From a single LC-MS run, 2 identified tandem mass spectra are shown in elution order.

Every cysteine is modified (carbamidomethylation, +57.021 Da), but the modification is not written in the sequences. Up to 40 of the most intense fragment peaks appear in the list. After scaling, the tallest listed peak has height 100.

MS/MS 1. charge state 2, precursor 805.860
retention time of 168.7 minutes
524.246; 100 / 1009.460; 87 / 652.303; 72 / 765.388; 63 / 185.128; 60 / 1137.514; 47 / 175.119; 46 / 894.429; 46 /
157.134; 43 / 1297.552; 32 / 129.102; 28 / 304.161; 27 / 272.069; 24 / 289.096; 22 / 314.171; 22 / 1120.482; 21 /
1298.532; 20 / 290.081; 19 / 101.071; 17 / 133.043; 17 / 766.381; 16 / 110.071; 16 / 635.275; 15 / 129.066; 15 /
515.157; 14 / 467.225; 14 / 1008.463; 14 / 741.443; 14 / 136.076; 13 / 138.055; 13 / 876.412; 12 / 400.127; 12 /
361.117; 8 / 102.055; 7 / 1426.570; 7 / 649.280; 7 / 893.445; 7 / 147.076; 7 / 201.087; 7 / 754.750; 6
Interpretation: LAECQDQ[+0.9840]LQGYER
Assignment confidence: probable
Peaks accounted for: 524.246: y4; 1009.460: y8; 652.303: y5; 765.388: y6; 185.128: b2; 1137.514: y9; 175.119: y1; 894.429: y7; 157.134: a2; 1297.552: y10; 304.161: y2; 272.069: internal-EC-H2O; 289.096: internal-CQ; 314.171: b3; 1120.482: y9-NH3; 290.081: internal-EC; 101.071: imm(Q); 133.043: imm(C(cam)); 635.275: y5-NH3; 467.225: y3; 136.076: imm(Y); 876.412: y7-H2O; 361.117: internal-AEC; 102.055: imm(E); 649.280: y10^2+; 201.087: internal-AE

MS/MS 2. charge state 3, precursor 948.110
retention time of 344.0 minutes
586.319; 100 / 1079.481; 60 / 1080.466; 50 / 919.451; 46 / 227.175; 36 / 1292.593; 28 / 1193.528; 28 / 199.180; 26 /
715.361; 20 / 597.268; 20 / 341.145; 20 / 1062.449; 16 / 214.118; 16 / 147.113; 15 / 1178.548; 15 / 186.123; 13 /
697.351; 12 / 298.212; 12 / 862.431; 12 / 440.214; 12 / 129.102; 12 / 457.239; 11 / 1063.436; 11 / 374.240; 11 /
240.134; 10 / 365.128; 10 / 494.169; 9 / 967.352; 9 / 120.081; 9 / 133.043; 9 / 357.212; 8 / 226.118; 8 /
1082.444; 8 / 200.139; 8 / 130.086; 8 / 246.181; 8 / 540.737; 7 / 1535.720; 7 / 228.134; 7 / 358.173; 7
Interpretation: ILASSCCSSNILGSVNVCGFEPDQVK isolated at M+1
Assignment confidence: probable
Peaks accounted for: 586.319: y5; 1079.481: y9; 919.451: y8; 227.175: b2; 1292.593: y11; 1193.528: b11; 199.180: a2; 715.361: y6; 341.145: internal-PDQ; 214.118: internal-VN; 147.113: y1; 1178.548: y10; 186.123: internal-VN-CO; 697.351: y6-H2O; 298.212: b3; 862.431: y7; 440.214: internal-PDQV; 129.102: y1-H2O; 374.240: y3; 365.128: internal-CGF; 494.169: internal-CGFE; 120.081: imm(F); 133.043: imm(C(cam)); 357.212: y3-NH3; 200.139: internal-NI-CO; 130.086: y1-NH3; 246.181: y2; 1535.720: y14; 228.134: internal-NI; 358.173: internal-GSVN

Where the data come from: Sample organism: Homo sapiens. Recorded for this sample: material: ejaculated spermatozoa. The digest was prepared with trypsin. These are HCD spectra.